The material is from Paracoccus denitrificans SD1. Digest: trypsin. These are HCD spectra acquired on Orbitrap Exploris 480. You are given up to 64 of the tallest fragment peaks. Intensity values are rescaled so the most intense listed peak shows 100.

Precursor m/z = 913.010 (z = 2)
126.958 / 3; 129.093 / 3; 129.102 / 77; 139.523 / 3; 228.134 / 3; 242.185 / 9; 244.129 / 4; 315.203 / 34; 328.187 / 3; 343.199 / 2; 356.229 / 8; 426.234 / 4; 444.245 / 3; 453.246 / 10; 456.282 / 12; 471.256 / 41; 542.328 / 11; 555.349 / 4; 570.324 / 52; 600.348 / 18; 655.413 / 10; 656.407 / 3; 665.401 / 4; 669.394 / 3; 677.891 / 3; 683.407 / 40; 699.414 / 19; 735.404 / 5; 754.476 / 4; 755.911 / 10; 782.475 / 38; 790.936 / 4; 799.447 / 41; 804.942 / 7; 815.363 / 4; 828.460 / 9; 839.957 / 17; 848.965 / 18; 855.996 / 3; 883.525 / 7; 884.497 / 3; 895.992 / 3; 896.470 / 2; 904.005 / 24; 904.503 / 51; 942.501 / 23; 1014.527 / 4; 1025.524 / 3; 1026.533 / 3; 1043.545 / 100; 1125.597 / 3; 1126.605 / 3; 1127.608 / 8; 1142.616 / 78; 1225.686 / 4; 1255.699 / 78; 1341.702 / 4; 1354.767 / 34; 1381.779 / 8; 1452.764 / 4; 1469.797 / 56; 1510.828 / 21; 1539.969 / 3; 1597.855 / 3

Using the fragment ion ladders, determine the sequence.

The precursor has m/z 913.010 and charge 2+, which gives a neutral mass of 1824.005 Da.

y ladder from the C-terminus, baseline water + proton = 19.018:
y? 315.203: +296.185 = a stretch of undetermined residues
y? 444.245: +129.042 = E
y? 600.348: +156.103 = R
y? 699.414: +99.066 = V
y? 828.460: +129.046 = E
y? 942.501: +114.041 = N
y? 1043.545: +101.044 = T
y? 1142.616: +99.071 = V
y? 1255.699: +113.083 = L/I
y? 1354.767: +99.068 = V
y? 1469.797: +115.030 = D
What is left from the last y ion to MH+: 355.22 = a stretch of undetermined residues

b ions in order from the N-terminus, measured from a proton (1.007):
b? 228.134: +227.127 = a gap that could be A + R, or L/I + N, or Q + V
b? 356.229: +128.095 = K
b? 471.256: +115.027 = D
b? 570.324: +99.068 = V
b? 683.407: +113.083 = L/I
b? 782.475: +99.068 = V
b? 883.525: +101.050 = T
b? 1126.605: +243.080 = a gap that could be D + Q, or E + N
b? 1225.686: +99.081 = V
b? 1381.779: +156.093 = R
b? 1510.828: +129.049 = E
The last b ion falls 296.17 short of MH+ minus water, which corresponds to a stretch of undetermined residues

Partial sequence: [227.127]KDVLVTNEVRE[296.185]. Each L may be isoleucine.

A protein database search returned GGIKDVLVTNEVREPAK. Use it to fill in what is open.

227.127 = GGI (calculated 227.127)
296.185 = PAK (calculated 296.185)
Calculated mass 1824.011 Da; observed 1824.005 Da.

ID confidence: 0.99
Annotation:
mz,ion
129.102,y1-H2O
228.134,b3
242.185,int IK
244.129,int KD
315.203,y3
328.187,int DVL
343.199,int KDV
356.229,b4
426.234,y4-H2O
444.245,y4
453.246,b5-H2O
456.282,int IKDV
471.256,b5
542.328,a6
570.324,b6
600.348,y5
655.413,a7
665.401,b7-H2O
677.891,y12²⁺
683.407,b7
699.414,y6
735.404,y13²⁺
755.911,b14²⁺
782.475,b8
790.936,y14-NH3²⁺
799.447,y14²⁺
828.460,y7
839.957,b16²⁺
855.996,y15²⁺
883.525,b9
884.497,y16²⁺
904.005,p-H2O²⁺
904.503,p-NH3²⁺
942.501,y8
1043.545,y9
1125.597,y10-NH3
1126.605,b11
1142.616,y10
1225.686,b12
1255.699,y11
1354.767,y12
1381.779,b13
1452.764,y13-NH3
1469.797,y13
1510.828,b14